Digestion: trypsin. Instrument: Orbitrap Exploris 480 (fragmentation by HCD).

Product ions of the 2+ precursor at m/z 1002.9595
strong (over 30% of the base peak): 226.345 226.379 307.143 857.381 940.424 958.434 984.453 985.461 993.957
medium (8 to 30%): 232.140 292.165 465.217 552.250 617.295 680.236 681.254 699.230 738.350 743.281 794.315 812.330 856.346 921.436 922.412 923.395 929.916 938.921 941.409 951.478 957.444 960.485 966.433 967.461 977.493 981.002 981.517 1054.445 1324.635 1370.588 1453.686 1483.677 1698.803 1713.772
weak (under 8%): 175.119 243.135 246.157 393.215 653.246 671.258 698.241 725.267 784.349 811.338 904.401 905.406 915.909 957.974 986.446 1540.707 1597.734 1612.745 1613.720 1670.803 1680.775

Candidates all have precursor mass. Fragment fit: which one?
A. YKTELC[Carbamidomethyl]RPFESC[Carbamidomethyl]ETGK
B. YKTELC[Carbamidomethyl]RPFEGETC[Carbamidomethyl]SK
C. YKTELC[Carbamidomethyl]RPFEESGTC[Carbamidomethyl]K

Answer: C, YKTELC[Carbamidomethyl]RPFEESGTC[Carbamidomethyl]K. b and y ions with a match: 11 for A, 11 for B and 18 for C.

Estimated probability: 99%
Fragment assignments: 307.143 = y_2+ | 465.217 = y_4+ | 552.250 = y_5+ | 1054.445 = y_9+ | 1370.588 = y_11+ | 1483.677 = y_12+ | 1713.772 = y_14+ | 857.381 = y_14++ | 921.436 = y_15++ | 292.165 = b_2+ | 393.215 = b_3+ | 951.478 = b_7+ | 1324.635 = b_10+ | 1453.686 = b_11+ | 1540.707 = b_12+ | 1597.734 = b_13+ | 1698.803 = b_14+ | 929.916 = b_15++ | 1680.775 = b_14-H2O+ | 1670.803 = a_14+ | 993.957 = precursor-H2O++